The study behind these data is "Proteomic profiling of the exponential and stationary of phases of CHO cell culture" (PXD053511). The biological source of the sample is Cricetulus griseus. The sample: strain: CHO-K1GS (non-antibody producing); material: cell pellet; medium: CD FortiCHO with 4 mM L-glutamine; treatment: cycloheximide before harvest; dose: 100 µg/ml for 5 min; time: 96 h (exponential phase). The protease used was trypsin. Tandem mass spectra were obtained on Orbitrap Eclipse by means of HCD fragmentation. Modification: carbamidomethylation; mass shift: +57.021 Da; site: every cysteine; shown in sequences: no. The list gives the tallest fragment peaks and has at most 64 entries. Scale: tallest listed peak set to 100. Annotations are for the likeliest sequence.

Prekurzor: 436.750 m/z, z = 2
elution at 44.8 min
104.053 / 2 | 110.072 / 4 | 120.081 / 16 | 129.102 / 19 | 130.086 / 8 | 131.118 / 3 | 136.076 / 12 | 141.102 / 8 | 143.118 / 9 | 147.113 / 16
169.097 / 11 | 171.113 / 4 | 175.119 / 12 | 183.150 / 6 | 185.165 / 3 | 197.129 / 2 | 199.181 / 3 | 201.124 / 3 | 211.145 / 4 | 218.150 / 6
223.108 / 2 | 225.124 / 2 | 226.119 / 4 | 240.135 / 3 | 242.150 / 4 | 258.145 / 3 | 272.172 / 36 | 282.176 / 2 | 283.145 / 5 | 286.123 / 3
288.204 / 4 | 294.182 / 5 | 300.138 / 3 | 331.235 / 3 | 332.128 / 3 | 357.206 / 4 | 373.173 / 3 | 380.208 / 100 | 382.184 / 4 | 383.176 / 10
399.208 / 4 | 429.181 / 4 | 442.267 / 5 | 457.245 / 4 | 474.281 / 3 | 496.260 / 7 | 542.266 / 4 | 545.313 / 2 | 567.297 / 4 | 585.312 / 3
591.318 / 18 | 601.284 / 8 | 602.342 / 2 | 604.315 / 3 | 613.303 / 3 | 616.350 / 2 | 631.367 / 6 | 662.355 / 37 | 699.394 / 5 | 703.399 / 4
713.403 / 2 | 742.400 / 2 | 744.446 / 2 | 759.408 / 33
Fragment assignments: [(147.113, "y1 +K"), (218.150, "y2 +A"), (331.235, "y3 +I"), (591.318, "y5 +MT(fo)"), (662.355, "y6 +A"), (759.408, "y7 +P"), (380.208, "y7++"), (211.145, "b2 +IP"), (542.266, "b5 +AMT(fo)"), (129.102, "y1-H2O"), (130.086, "y1-NH3"), (201.124, "y2-NH3"), (442.267, "y4-H2O"), (183.150, "a2"), (141.102, "internal-PA-CO"), (169.097, "internal-PA"), (300.138, "internal-PAM"), (332.128, "internal-AMT(fo)"), (429.181, "internal-PAMT(fo)"), (613.303, "internal-PAMT(fo)IA"), (104.053, "M immonium")]
Leading candidate: IPAMT(fo)IAK [fairly high, 90%]
Chemical formula: C39H69N9O11S
Calculated monoisotopic mass: 871.4837 Da
Share of listed intensity explained: 57%
Measured neutral mass: 871.485 Da
Order taken from the database: M4-T5